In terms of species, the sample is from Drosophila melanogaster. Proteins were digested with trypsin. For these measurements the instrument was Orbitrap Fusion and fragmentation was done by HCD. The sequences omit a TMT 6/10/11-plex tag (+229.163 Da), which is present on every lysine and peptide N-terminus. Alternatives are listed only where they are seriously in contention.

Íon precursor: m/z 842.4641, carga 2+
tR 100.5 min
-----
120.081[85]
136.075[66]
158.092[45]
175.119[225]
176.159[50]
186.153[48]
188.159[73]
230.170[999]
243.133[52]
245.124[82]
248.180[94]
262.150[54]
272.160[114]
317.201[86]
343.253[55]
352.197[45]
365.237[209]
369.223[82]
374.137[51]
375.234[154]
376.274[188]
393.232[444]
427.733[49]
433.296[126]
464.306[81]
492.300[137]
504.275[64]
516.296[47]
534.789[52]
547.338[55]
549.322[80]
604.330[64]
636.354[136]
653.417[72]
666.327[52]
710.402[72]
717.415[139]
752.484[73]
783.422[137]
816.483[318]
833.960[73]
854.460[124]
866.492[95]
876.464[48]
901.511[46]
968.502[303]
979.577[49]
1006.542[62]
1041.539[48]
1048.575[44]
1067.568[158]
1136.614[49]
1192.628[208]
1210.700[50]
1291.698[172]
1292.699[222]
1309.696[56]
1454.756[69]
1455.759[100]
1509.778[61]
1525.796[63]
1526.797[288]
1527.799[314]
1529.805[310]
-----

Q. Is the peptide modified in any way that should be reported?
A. No reportable modification.

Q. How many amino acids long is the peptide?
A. Peptide length = 13 residues.

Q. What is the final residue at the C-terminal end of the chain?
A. R (arginine).

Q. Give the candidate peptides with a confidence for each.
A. YVGSFANVIEISR - 99%

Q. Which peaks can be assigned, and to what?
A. 120.08 -> imm(F) | 136.08 -> imm(Y) | 158.09 -> y1-NH3 | 175.12 -> y1 | 230.17 -> intact tag | 245.12 -> y2-NH3 | 262.15 -> y2 | 365.24 -> a1 | 375.23 -> y3 | 393.23 -> b1 | 464.31 -> a2 | 492.30 -> b2 | 504.28 -> y4 | 549.32 -> b3 | 636.35 -> b4 | 783.42 -> b5 | 854.46 -> b6 | 901.51 -> y8 | 968.50 -> b7 | 1048.58 -> y9 | 1067.57 -> b8 | 1192.63 -> y11 | 1291.70 -> y12 | 1292.70 -> y12 isotope | 1309.70 -> b10

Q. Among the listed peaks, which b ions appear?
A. b1, b2, b3, b4, b5, b6, b7, b8 and b10.